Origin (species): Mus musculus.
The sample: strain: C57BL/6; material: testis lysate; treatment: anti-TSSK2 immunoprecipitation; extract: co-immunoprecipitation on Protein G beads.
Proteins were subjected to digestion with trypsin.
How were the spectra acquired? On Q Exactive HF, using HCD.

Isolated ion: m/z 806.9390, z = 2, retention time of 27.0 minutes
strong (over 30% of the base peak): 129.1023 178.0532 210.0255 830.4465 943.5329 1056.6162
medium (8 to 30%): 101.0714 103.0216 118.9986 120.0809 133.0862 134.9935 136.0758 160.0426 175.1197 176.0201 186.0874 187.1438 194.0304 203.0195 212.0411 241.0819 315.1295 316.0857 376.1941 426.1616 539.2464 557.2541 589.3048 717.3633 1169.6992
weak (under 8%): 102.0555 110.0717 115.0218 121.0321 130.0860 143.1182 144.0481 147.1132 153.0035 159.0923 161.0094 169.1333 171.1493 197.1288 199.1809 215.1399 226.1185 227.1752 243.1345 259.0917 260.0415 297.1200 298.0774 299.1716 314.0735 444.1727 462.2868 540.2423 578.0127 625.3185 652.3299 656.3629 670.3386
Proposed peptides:
1. EEGQLILLQNVSNR - confident, 99%
PTMs: none | Molecular formula: C68H117N21O24 | Monoisotopic mass: 1611.8580 Da | Matched intensity: 38% | Protein: 85/88 kDa calcium-independent phospholipase A2 (Pla2g6, P97819) | Position in protein: 40-53 | Observed mass: 1611.863 Da | Residues whose order the peaks leave open: G3-Q4, N10-V11, S12-N13
Peak identities:
mz,ion
175.1197,y1
376.1941,y3
589.3048,y5
717.3633,y6
830.4465,y7
943.5329,y8
1056.6162,y9
1169.6992,y10
259.0917,b2
444.1727,b4
557.2541,b5
670.3386,b6
241.0819,b2-H2O
426.1616,b4-H2O
539.2464,b5-H2O
652.3299,b6-H2O
102.0555,a1
297.1200,int(EGQ-H2O)
299.1716,int(GQL)
315.1295,int(EGQ)
101.0714,imm Q